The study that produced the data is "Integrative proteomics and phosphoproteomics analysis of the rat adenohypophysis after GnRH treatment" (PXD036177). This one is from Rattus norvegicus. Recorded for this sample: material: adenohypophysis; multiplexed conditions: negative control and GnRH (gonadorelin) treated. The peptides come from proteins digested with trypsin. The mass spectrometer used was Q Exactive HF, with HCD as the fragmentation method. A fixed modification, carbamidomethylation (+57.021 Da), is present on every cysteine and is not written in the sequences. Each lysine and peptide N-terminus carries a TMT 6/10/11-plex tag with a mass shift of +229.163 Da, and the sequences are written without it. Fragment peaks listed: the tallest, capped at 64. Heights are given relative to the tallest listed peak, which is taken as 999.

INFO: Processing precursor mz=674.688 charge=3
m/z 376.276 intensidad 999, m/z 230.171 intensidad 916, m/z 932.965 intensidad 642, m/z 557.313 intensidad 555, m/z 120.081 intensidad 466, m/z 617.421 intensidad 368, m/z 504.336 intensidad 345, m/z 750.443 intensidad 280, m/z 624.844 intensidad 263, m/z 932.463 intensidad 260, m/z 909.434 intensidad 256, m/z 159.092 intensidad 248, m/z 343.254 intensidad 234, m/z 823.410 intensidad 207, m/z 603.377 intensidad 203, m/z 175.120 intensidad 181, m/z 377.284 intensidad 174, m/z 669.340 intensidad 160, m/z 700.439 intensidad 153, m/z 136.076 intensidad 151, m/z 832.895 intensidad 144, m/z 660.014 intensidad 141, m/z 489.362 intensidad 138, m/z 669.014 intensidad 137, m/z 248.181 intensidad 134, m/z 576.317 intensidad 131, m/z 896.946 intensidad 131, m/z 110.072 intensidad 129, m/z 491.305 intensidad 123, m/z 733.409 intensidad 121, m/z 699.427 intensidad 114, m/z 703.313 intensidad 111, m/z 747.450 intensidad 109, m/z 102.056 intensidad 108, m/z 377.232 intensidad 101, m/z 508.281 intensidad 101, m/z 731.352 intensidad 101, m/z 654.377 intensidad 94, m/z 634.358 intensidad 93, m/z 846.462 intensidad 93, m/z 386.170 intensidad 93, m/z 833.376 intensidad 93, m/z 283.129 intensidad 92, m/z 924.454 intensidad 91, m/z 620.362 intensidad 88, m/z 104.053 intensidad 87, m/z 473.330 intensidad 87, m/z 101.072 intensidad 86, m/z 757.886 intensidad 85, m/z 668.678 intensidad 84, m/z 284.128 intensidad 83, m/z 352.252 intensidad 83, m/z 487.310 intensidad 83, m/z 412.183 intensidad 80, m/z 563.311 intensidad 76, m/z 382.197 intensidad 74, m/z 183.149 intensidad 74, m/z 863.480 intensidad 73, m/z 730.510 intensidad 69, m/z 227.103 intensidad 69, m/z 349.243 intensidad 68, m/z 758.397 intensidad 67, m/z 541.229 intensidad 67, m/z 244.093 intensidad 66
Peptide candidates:
1. FMATNDLMTELQK plus a sodium ion in place of a proton (+21.982 Da), site not determined | 90%
Protein: Cullin-associated NEDD8-dissociated protein 1 (Cand1, P97536)
Organism: Rattus norvegicus
Precursor neutral mass: 2021.042 Da
Annotation: 376.276 y(1), 230.171 tag ion, 557.313 y(7)++, 120.081 immonium F, 617.421 y(3), 504.336 y(2), 909.434 b(6), 823.410 y(12)++, 669.014 prec-NH3+++, 508.281 b(2), 104.053 immonium M, 101.072 immonium Q, 757.886 y(11)++, 668.678 prec-H2O+++, 487.310 y(2)-NH3, 349.243 a(1)